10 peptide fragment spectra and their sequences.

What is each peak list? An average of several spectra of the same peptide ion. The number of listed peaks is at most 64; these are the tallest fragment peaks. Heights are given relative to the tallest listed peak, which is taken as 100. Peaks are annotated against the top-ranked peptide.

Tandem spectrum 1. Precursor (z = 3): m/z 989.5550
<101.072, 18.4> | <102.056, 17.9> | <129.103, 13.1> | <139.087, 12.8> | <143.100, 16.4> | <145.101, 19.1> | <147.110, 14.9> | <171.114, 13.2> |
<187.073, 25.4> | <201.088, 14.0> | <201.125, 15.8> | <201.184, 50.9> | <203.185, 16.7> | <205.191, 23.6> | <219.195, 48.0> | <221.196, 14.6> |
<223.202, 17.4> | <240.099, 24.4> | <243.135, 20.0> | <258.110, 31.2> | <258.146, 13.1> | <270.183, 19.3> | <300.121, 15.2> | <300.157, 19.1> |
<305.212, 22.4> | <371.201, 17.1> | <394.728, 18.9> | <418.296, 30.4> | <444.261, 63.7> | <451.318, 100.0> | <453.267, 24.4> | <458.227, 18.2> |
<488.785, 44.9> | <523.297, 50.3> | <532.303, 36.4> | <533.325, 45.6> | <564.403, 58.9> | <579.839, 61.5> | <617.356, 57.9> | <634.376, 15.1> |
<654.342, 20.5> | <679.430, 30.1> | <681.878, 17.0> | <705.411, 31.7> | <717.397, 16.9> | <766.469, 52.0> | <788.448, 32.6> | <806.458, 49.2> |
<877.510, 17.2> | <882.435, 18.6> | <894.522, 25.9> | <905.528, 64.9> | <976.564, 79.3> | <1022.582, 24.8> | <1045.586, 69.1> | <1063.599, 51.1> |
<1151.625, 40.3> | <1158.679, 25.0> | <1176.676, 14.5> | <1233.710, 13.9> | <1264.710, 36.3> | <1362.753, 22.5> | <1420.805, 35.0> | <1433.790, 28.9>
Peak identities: imm Q = 101.072; imm E = 102.056; internal-VA = 171.114; internal-GE = 187.073; internal-EA = 201.088; internal-TV = 201.125; internal-EQ-H2O = 240.099; internal-LE = 243.135; internal-EQ = 258.110; internal-VAS = 258.146; internal-IGV = 270.183; internal-LGE = 300.157; cleaved tag = 305.212; b1 = 418.296; y1 = 451.318; b2 = 533.325; y2 = 564.403; b3 = 634.376; y3 = 679.430; b4 = 705.411; y4 = 766.469; b5-H2O = 788.448; b5 = 806.458; y5 = 894.522; b6 = 905.528; b7 = 976.564; y6 = 1022.582; b8-H2O = 1045.586; b8 = 1063.599; y7 = 1151.625; b9-H2O = 1158.679; b9 = 1176.676; b10 = 1233.710; y8 = 1264.710; b11 = 1362.753; y10 = 1420.805; b12 = 1433.790
Putative peptide: (+304.21)-LDTATVASLGEAIGVLEQQSDLK(+304.21)
How sure: confident
Also possible: none

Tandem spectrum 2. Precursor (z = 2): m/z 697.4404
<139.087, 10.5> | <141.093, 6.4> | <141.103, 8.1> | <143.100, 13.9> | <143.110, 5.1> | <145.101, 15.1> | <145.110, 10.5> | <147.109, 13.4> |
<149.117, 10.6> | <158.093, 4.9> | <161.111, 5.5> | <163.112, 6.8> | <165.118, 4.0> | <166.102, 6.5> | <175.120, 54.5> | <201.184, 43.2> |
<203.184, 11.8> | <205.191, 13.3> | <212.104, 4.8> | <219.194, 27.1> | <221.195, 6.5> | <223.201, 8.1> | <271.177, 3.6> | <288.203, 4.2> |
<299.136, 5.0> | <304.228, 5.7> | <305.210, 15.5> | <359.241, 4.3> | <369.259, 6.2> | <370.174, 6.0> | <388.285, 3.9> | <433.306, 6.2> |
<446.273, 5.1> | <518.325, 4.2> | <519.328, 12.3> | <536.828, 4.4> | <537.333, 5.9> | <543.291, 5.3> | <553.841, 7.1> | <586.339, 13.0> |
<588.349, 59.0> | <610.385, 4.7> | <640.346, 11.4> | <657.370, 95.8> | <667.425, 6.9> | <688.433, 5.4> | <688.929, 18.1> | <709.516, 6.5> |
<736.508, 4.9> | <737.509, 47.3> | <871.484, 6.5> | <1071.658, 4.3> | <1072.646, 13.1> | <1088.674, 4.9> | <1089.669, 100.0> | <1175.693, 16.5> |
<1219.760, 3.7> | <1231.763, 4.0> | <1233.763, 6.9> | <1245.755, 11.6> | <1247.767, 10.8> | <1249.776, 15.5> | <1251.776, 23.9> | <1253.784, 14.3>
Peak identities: y1-NH3 = 158.093; y1 = 175.120; internal-PN = 212.104; y2-NH3 = 271.177; y2 = 288.203; internal-PNS = 299.136; cleaved tag = 305.210; y3 = 359.241; internal-PNSA = 370.174; y4 = 446.273; b4^2 = 518.325; y5-NH3 = 543.291; b5^2 = 553.841; b6^2 = 610.385; y6-NH3 = 640.346; y6 = 657.370; parent-H2O^2 = 688.433; parent-NH3^2 = 688.929; a1 = 709.516; b1 = 737.509; b5-H2O = 1088.674; b6 = 1219.760
Putative peptide: (+304.21)-K(+304.21)PNSALR
How sure: confident
Also possible: none

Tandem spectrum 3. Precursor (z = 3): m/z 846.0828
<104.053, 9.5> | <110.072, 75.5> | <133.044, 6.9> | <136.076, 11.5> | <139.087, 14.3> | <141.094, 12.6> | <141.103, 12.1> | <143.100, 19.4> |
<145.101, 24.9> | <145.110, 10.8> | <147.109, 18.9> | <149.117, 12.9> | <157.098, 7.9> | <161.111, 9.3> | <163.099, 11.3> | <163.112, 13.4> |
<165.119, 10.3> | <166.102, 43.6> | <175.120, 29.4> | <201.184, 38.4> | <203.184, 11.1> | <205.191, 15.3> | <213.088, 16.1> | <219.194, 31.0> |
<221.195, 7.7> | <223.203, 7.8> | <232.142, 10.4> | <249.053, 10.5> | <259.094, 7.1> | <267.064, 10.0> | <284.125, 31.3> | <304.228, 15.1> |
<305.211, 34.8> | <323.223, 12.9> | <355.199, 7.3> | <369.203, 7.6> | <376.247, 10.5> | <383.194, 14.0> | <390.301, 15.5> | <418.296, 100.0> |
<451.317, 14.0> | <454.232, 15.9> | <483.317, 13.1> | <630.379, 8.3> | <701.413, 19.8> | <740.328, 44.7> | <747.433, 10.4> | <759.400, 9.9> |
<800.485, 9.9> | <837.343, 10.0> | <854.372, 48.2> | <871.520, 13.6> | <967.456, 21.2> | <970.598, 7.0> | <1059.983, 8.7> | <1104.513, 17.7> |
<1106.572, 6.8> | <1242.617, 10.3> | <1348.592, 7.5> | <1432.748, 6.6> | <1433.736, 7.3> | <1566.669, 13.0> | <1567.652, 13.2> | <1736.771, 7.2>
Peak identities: imm M = 104.053; imm H = 110.072; imm C(cam) = 133.044; y1 = 175.120; internal-PD = 213.088; y2 = 232.142; internal-PDA = 284.125; cleaved tag = 305.211; y3 = 369.203; internal-PDAV = 383.194; a1 = 390.301; b1 = 418.296; internal-PDAVA = 454.232; b3 = 630.379; b4 = 701.413; y6 = 740.328; b5 = 800.485; y7-NH3 = 837.343; y7 = 854.372; b6 = 871.520; y8 = 967.456; b7 = 970.598; y19^2 = 1059.983; y9 = 1104.513; y11 = 1348.592; b11 = 1432.748; b11 isotope = 1433.736; y13 = 1566.669; y13 isotope = 1567.652; y15 = 1736.771
Putative peptide: (+304.21)-LPDAVAVSMEDHINPNC(+57.02)HGR
How sure: confident
Also possible: none

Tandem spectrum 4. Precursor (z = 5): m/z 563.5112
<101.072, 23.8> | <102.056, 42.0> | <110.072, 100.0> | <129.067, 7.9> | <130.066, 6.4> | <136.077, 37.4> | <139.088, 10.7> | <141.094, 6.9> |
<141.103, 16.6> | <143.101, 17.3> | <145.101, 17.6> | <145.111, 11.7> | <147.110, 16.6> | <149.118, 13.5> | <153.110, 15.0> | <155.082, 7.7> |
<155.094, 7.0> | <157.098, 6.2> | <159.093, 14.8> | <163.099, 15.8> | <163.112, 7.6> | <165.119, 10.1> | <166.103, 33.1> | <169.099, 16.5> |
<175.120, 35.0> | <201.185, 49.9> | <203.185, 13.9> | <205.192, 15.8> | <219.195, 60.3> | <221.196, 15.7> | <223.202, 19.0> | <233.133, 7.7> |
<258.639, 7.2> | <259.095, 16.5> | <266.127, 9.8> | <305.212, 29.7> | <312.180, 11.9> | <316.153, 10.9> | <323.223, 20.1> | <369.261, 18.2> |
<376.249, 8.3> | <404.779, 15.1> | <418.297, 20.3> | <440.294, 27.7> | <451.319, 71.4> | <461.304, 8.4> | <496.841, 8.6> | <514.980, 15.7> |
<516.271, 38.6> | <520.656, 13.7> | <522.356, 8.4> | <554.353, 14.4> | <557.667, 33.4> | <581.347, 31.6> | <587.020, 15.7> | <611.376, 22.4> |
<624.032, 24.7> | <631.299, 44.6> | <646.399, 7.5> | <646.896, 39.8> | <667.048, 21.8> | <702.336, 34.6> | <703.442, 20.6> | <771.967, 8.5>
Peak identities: imm Q = 101.072; imm E = 102.056; imm H = 110.072; y1 = 175.120; y4^2 = 258.639; internal-HQ = 266.127; cleaved tag = 305.212; y2 = 312.180; y5^2 = 316.153; b1^2 = 369.261; b2^2 = 404.779; b3^2 = 440.294; b4^2 = 496.841; b9^3 = 514.980; y4 = 516.271; b5^2 = 554.353; b10^3 = 557.667; b11^3 = 581.347; b6^2 = 611.376; b12^3 = 624.032; y5 = 631.299; b7^2 = 646.896; b13^3 = 667.048; y6 = 702.336; b8^2 = 703.442; b9^2 = 771.967
Putative peptide: (+304.21)-K(+304.21)AAIDNAIHQAQELAN(+0.98)GFHR
How sure: confident
Also possible: none

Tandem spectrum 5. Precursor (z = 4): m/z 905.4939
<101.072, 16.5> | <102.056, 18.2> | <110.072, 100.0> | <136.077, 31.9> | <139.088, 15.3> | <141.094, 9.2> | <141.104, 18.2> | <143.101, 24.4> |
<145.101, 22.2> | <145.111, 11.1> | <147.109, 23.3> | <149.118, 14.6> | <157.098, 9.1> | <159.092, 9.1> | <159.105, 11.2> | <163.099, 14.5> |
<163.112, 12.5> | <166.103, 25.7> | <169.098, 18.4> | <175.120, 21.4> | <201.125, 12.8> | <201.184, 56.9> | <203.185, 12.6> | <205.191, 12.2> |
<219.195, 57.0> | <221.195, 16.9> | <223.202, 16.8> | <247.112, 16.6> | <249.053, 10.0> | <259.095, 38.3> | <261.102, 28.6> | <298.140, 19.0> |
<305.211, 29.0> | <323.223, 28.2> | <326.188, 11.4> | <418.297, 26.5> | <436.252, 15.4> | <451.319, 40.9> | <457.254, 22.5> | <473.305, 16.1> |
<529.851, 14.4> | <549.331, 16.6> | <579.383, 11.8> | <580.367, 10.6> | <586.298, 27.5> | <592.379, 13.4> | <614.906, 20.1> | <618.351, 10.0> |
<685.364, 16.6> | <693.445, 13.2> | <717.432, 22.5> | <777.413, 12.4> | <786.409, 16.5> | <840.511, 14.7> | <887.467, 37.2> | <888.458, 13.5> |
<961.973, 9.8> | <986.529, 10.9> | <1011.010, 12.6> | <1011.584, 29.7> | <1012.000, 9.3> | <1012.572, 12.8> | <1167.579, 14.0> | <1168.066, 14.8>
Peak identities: imm E = 102.056; imm H = 110.072; cleaved tag = 305.211; y1 = 451.319; b3^2 = 473.305; b4^2 = 529.851; b5^2 = 579.383; y2 = 580.367; b6^2 = 614.906; y3 = 693.445; y4 = 840.511
Putative peptide: (+304.21)-K(+304.21)HAIVAITEHMC(+57.02)DVDELAHFIEK(+304.21)
How sure: fairly confident
Also possible: none

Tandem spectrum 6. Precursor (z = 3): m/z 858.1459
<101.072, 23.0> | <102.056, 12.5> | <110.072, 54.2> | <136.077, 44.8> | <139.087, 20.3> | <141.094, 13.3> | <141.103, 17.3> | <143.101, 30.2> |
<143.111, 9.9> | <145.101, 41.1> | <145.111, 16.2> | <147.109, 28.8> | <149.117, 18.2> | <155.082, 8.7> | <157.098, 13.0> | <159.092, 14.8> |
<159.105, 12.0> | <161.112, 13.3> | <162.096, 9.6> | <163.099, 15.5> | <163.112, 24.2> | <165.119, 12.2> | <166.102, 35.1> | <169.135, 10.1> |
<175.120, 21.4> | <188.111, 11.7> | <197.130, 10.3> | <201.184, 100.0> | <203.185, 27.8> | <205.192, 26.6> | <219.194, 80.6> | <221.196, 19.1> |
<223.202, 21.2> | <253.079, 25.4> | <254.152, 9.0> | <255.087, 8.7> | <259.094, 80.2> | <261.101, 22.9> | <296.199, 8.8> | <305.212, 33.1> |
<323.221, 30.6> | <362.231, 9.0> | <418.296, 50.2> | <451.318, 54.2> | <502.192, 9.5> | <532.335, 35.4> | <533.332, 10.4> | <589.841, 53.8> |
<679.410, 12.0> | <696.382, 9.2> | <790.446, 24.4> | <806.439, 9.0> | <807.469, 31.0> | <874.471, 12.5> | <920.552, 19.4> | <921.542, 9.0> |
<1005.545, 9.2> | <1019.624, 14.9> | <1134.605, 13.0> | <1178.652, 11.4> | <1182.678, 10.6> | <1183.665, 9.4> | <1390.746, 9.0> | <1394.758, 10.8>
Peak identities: imm Q = 101.072; imm Y = 136.077; cleaved tag = 305.212; b1 = 418.296; y1 = 451.318; internal-N(+0.98)DRD = 502.192; b2 = 532.335; b2 isotope = 533.332; y7^2 = 589.841; b3 = 679.410; b4-NH3 = 790.446; b4 = 807.469; y12-H2O^2 = 874.471; b5 = 920.552; b5 isotope = 921.542; b6 = 1019.624; y7 = 1178.652; b7 = 1182.678; b7 isotope = 1183.665; y9 = 1390.746; b9 = 1394.758
Putative peptide: (+304.21)-LNFQIVYPN(+0.98)DRDDLLK(+304.21)
How sure: confident
Also possible: none

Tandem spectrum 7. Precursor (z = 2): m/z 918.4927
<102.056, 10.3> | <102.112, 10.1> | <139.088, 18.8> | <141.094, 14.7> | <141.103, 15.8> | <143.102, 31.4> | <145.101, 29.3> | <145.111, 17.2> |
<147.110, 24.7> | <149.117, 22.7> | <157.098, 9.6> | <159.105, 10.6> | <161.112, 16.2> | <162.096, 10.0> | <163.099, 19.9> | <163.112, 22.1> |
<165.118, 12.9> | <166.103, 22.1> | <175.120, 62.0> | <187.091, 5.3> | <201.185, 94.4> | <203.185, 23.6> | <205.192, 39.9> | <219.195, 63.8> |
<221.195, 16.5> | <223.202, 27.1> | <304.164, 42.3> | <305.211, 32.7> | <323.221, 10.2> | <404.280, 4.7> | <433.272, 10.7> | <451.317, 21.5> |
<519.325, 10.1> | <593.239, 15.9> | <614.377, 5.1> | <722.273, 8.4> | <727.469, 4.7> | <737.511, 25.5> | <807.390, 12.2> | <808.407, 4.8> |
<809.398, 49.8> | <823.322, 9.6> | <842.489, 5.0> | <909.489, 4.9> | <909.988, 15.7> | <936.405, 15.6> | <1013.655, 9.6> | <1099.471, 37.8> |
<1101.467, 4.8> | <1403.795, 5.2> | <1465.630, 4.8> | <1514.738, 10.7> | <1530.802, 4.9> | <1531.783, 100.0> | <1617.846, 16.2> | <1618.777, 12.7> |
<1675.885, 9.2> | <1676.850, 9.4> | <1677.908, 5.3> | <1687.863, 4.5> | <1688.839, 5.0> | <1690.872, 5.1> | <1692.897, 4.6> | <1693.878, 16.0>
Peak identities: imm E = 102.056; y1 = 175.120; y2 = 304.164; cleaved tag = 305.211; y4 = 593.239; y5 = 722.273; b1 = 737.511; y6 = 823.322; parent-H2O^2 = 909.489; parent-NH3^2 = 909.988; y7 = 936.405; b3 = 1013.655; y8 = 1099.471; b6 = 1403.795
Putative peptide: (+304.21)-K(+304.21)YITEC(+57.02)EER
How sure: confident
Also possible: none

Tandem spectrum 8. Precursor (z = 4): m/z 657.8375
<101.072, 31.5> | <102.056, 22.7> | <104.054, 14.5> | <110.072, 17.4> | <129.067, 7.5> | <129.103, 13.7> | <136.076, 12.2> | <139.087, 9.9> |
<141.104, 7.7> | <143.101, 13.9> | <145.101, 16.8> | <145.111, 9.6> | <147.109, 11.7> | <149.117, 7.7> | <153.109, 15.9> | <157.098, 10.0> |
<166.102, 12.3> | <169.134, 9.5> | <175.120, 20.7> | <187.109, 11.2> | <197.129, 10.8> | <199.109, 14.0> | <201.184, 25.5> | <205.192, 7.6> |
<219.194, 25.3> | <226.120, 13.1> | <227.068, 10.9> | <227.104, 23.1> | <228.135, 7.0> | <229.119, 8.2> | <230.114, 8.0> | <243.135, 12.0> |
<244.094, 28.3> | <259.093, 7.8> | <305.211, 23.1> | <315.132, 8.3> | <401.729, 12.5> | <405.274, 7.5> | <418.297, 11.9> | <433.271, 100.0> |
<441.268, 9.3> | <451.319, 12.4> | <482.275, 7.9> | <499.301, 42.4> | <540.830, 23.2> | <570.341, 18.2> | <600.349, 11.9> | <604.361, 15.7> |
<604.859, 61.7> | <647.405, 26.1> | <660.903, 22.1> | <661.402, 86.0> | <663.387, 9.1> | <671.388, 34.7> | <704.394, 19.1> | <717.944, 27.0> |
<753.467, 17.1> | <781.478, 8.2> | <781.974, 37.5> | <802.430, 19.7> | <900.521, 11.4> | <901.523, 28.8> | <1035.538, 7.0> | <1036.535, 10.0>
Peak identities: imm Q = 101.072; imm E = 102.056; imm M = 104.054; y1 = 175.120; cleaved tag = 305.211; a1 = 405.274; b1 = 433.271; y4-NH3 = 482.275; y4 = 499.301; y5 = 570.341; y6 = 671.388; y7 = 802.430; b6 = 1035.538; y9 = 1036.535
Putative peptide: (+304.21)-QPEFTQIDVETSFMTAPQVR
How sure: fairly confident
Also possible: none

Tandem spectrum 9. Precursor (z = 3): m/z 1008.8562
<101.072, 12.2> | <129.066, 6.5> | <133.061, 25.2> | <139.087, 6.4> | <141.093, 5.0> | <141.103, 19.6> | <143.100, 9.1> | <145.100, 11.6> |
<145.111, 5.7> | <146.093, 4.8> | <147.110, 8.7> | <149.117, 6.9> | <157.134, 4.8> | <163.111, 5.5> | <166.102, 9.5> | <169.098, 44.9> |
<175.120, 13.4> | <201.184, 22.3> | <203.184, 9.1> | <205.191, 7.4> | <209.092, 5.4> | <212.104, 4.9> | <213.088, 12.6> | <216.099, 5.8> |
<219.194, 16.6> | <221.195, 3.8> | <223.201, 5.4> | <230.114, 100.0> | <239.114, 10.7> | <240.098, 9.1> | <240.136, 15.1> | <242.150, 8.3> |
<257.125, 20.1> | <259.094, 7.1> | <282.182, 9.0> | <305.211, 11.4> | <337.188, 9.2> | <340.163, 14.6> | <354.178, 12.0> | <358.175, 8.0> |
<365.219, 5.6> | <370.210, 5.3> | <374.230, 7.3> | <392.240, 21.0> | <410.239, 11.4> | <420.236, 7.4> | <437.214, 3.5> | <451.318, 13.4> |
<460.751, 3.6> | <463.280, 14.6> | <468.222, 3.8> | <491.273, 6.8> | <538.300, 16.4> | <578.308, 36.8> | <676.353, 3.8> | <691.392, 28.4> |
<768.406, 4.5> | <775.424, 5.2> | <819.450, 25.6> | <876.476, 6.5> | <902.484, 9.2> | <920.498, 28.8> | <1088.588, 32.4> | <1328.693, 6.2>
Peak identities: imm Q = 101.072; y1 = 133.061; internal-PA-CO = 141.103; internal-PA = 169.098; y2-H2O = 212.104; y2-NH3 = 213.088; internal-NT = 216.099; y2 = 230.114; internal-APA = 240.136; internal-IQ = 242.150; internal-QQ = 257.125; internal-PAI = 282.182; cleaved tag = 305.211; internal-PAPA = 337.188; y3-H2O = 340.163; internal-QQP = 354.178; y3 = 358.175; internal-IQQ = 370.210; b1 = 392.240; internal-QPAI = 410.239; b2 = 463.280; y4-H2O = 468.222; internal-PAIQQ = 538.300; b3 = 578.308; b4 = 691.392; b5 = 819.450; b6-H2O = 902.484; b6 = 920.498; b8 = 1088.588
Putative peptide: (+304.21)-SADIQTPAPAANTSISATQQPAIQQPN
How sure: fairly confident
Also possible: none

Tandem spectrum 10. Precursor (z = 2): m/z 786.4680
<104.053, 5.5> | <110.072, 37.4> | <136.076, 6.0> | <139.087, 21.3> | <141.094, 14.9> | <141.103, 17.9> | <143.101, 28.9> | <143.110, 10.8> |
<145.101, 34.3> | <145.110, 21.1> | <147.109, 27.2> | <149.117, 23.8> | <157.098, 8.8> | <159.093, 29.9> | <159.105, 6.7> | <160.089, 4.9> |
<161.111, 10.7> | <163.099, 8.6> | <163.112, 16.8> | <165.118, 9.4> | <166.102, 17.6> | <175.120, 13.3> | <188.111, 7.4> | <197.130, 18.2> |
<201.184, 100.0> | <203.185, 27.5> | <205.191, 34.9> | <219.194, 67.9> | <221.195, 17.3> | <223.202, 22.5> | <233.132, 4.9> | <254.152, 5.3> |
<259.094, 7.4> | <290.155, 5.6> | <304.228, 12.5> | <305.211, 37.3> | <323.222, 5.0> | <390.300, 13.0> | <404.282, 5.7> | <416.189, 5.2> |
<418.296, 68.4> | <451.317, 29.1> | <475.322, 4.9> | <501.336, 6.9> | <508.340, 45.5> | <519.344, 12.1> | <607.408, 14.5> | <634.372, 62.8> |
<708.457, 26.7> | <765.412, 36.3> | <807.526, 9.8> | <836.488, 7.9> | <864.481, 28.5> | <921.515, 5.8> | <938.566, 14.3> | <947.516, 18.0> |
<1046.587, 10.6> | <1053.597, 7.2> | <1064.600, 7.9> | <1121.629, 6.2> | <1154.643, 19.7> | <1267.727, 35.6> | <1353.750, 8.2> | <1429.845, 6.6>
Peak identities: imm M = 104.053; cleaved tag = 305.211; a1 = 390.300; b1 = 418.296; y1 = 451.317; b2-H2O = 501.336; y2 = 508.340; b2 = 519.344; y3 = 607.408; b3 = 634.372; y4 = 708.457; b4 = 765.412; y5 = 807.526; a5 = 836.488; b5 = 864.481; y6 = 938.566; b6-H2O = 947.516; b7-H2O = 1046.587; y7 = 1053.597; b7 = 1064.600; b8 = 1121.629; y8 = 1154.643
Putative peptide: (+304.21)-LTDMVTVGK(+304.21)
How sure: confident
Also possible: none

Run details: The material is from Escherichia coli. The fragments were produced by HCD.